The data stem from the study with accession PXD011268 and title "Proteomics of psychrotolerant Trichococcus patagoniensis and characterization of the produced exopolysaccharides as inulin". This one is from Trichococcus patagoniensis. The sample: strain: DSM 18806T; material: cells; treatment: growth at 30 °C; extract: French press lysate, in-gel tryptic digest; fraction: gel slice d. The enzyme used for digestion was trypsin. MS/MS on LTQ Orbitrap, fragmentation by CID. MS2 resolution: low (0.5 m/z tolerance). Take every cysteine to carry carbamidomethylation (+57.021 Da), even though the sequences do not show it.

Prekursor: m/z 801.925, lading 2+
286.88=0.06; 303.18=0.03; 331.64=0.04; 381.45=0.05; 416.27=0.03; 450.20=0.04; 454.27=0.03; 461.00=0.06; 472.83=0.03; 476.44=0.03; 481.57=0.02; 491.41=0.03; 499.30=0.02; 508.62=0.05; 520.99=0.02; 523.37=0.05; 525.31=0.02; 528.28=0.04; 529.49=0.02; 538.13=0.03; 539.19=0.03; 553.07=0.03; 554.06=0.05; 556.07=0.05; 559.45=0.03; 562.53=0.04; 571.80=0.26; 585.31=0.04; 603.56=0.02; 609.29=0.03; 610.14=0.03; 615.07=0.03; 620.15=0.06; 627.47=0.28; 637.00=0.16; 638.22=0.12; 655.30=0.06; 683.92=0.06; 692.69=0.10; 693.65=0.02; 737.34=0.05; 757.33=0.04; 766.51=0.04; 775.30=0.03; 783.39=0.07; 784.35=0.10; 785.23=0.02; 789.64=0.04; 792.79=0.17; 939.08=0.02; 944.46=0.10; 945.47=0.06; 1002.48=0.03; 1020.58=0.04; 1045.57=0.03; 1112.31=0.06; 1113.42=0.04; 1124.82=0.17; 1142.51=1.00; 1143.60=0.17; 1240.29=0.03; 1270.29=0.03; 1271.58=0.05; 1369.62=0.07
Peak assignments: 944.46 (y8); 472.83 (y8++); 1045.57 (y9 +T); 1142.51 (y10 +P); 571.80 (y10++); 1271.58 (y11 +E); 692.69 (y12++ +L); 1369.62 (b12); 627.47 (y11-H2O++); 792.79 (precursor-H2O++); 945.47 (y8 iso1); 1143.60 (y10 iso1)
Rank 1: AFLEPTPEQVKESK [99%]
Monoisotopic mass: 1601.8301 Da
Intensity explained: 50%
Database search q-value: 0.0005
Protein match: Phosphoribosylformylglycinamidine synthase subunit PurL (purL, A0A2T5IIH5)
Taxon: Trichococcus patagoniensis
Precursor neutral mass: 1601.835 Da
Residues the ladder does not order: A1-F2, P7-E12, S13-K14